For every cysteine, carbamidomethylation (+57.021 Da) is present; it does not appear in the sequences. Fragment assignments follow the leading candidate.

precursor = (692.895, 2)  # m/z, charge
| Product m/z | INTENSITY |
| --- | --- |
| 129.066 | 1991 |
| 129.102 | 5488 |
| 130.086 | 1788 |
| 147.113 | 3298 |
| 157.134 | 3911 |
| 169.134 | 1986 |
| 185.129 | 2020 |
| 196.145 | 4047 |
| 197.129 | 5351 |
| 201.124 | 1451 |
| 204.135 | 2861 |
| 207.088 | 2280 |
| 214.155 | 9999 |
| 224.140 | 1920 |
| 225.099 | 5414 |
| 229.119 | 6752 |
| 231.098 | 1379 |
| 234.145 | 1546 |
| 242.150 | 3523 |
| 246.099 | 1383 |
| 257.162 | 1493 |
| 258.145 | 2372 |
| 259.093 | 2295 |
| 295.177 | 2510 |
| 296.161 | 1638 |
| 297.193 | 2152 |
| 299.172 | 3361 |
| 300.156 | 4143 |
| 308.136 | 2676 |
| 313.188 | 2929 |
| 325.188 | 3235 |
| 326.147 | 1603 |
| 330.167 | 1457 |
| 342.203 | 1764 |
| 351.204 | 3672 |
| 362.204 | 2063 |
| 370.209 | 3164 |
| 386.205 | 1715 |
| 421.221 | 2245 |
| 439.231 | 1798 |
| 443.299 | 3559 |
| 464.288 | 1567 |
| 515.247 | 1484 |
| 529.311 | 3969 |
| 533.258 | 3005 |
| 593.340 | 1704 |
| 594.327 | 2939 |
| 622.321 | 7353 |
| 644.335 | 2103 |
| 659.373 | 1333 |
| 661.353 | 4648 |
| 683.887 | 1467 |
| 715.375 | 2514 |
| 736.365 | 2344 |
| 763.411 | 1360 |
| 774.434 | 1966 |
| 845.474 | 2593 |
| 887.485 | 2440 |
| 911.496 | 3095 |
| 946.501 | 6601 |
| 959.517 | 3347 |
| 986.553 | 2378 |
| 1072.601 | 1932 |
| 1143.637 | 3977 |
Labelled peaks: y1 +K 147.113 | y4 +EEQ 533.258 | y5 +K 661.353 | y6 +I 774.434 | y7 +A 845.474 | y8 +N 959.517 | y9 +L 1072.601 | y10 +A 1143.637 | b2 +QI 242.150 | b3 +A 313.188 | y1-H2O 129.102 | y1-NH3 130.086 | y2-H2O 257.162 | y2-NH3 258.145 | y3-H2O 386.205 | y4-H2O 515.247 | b2-H2O 224.140 | b3-H2O 295.177 | b3-NH3 296.161 | b6-H2O 593.340 | b6-NH3 594.327 | a2 214.155 | precursor-H2O 2+ 683.887 | ALN internal 299.172 | ALNA internal 370.209
Candidate sequences: {"QIALNAIKEEQK": 0.99}
Modified residues: none
Formula: C60H105N17O20
Monoisotopic mass: 1383.7722 Da
Intensity explained: 40%
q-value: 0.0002
Measured neutral mass: 1383.775 Da
Apparently also in the isolation window: HSTIPINPYGASK [z=2] - b2 225.099 | y2 234.145 | b3 326.147 | y4 362.204 | b4 439.231 | y6 622.321 | y7 736.365 | b7 763.411 | y9 946.501

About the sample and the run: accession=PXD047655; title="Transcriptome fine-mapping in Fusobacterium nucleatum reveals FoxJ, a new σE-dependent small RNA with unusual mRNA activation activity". Biological source: Fusobacterium nucleatum subsp. nucleatum ATCC 23726. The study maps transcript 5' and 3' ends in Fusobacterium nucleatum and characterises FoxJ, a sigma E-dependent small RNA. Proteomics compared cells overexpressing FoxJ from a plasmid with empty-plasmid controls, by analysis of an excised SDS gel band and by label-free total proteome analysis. Experimental condition: strain: ATCC 23726; material: cells; genome: NZ_CP028109.1. Proteolysis was carried out with trypsin. Instrument: Orbitrap Fusion, HCD.